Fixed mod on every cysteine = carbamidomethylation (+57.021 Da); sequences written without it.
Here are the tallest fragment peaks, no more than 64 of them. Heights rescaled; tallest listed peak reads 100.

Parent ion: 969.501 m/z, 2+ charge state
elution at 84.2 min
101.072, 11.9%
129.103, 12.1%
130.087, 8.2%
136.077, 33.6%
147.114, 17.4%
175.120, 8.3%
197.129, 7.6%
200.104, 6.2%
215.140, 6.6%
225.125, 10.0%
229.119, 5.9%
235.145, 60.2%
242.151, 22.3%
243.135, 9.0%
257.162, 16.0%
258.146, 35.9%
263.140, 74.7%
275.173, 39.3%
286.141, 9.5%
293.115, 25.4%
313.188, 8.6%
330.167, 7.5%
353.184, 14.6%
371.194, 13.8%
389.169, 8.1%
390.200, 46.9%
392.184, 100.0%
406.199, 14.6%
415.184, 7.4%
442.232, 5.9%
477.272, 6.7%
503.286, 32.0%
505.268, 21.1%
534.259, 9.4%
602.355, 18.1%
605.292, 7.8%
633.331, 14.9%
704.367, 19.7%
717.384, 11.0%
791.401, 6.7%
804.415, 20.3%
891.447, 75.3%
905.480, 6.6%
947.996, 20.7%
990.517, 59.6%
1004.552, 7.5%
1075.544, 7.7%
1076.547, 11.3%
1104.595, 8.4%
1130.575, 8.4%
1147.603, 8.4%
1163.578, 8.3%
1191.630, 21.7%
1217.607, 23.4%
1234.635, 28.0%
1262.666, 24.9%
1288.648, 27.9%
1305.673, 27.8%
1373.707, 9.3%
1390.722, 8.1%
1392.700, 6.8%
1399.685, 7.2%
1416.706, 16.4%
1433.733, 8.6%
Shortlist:
1. VYELQASR[Deamidated]VSSDVIDQK	99%
Modifications: citrullination on R8
Precursor neutral mass: 1936.987 Da
Fragment annotation:
Q immonium	101.072
y1-H2O+	129.103
y1-NH3+	130.087
Y immonium	136.077
y1+	147.114
internal QA	200.104
internal EL-CO	215.140
internal EL-H2O	225.125
internal ID	229.119
a2+	235.145
internal LQ	242.151
internal EL	243.135
y2-H2O+	257.162
y2-NH3+	258.146
b2+	263.140
y2+	275.173
internal YE	293.115
internal LQA	313.188
internal ELQ-H2O	353.184
internal ELQ	371.194
internal VSSD	389.169
y3+	390.200
b3+	392.184
internal YEL	406.199
internal ELQA	442.232
a4+	477.272
y4+	503.286
b4+	505.268
internal YELQ	534.259
y5+	602.355
b5+	633.331
b6+	704.367
y6+	717.384
b7+	791.401
y7+	804.415
y8+	891.447
y9+	990.517
y10-NH3+	1130.575
y10+	1147.603
y11-NH3+	1217.607
y11+	1234.635
y12-NH3+	1288.648
y12+	1305.673
y13-NH3+	1416.706
y13+	1433.733

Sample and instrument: This one is from Homo sapiens. Recorded for this sample: material: saliva; clinical group: healthy; fraction: 2. Proteolysis: trypsin. Fragmentation mode: HCD.